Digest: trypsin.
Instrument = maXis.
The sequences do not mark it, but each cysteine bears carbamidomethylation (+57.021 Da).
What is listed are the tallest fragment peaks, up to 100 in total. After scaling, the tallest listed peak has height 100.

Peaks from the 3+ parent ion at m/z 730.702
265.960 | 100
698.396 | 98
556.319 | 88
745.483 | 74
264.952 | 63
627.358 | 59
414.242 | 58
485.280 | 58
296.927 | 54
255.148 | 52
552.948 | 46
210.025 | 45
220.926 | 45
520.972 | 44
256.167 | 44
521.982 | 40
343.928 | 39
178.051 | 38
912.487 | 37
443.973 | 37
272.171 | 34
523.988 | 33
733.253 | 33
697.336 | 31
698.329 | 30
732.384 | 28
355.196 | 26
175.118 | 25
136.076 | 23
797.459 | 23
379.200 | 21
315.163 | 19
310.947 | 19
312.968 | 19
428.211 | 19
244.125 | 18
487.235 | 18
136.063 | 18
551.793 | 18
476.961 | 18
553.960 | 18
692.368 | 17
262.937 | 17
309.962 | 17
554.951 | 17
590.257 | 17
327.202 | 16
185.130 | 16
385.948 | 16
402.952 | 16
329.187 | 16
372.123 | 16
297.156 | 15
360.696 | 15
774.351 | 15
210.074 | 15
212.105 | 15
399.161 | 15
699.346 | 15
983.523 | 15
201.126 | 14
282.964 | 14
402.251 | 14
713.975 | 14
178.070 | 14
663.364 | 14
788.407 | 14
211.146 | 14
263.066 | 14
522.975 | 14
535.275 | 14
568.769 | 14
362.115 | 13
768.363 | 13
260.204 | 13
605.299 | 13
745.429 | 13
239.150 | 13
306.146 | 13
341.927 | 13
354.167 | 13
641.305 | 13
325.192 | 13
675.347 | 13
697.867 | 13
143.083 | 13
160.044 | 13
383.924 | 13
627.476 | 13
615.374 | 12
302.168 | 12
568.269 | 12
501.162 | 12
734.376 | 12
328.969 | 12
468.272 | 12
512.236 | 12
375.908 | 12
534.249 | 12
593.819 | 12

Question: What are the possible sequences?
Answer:
1. AALADM(+15.99)KQQYAADVAAAAAAPR	high, 99%

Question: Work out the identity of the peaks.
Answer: 175.118 (y1), 272.171 (y2), 414.242 (y4), 485.280 (y5), 556.319 (y6), 627.358 (y7), 698.396 (y8), 797.459 (y9), 912.487 (y10), 983.523 (y11), 143.083 (b2), 256.167 (b3), 327.202 (b4), 487.235 (b9 2+), 568.769 (b10 2+), 697.336 (b13 2+), 255.148 (y2-NH3), 699.346 (b7-H2O), 306.146 (int YAA), 136.076 (Imm-Y)

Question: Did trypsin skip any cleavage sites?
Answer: The peptide has 1, after K7.